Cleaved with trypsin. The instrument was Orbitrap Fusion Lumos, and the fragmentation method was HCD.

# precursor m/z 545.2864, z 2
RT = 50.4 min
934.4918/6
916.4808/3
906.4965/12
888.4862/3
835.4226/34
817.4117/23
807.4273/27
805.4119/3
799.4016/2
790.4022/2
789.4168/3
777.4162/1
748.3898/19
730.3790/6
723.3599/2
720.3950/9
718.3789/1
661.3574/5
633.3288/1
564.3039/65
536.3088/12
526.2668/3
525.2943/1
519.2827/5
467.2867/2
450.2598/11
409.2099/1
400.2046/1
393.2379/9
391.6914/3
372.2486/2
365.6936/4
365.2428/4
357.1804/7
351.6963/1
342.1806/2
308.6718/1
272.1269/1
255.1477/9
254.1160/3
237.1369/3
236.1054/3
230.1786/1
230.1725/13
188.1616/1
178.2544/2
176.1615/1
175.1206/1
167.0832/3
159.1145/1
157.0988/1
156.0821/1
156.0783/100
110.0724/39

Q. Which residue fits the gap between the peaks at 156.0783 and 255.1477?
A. A residue mass of 99.0684, that of valine (V), matches the observed gap of 99.0694.

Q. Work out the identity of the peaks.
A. 110.0724 [H immonium], 156.0783 [y1+], 230.1725 [tag ion], 237.1369 [y2-H2O+], 254.1160 [int. PSS-H2O], 255.1477 [y2+], 272.1269 [int. PSS], 342.1806 [y3+], 365.2428 [a1+], 393.2379 [b1+], 450.2598 [b2+], 526.2668 [y5+], 536.3088 [a3+], 564.3039 [b3+], 661.3574 [b4+], 720.3950 [a5+], 730.3790 [b5-H2O+], 748.3898 [b5+], 807.4273 [a6+], 817.4117 [b6-H2O+], 835.4226 [b6+], 906.4965 [a7+], 916.4808 [b7-H2O+], 934.4918 [b7+]

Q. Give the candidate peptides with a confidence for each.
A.
1. [TMT6plex]-YGNPSSVH: almost certain, 99%

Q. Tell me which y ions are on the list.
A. y1, y2, y3 and y5.

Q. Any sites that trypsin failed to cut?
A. Zero.

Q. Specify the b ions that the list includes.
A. b1, b2, b3, b4, b5, b6 and b7.

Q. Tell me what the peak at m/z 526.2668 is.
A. The peak at m/z 526.2668 comes from y5+, that is, the last 5 residues (PSSVH), charge 1+.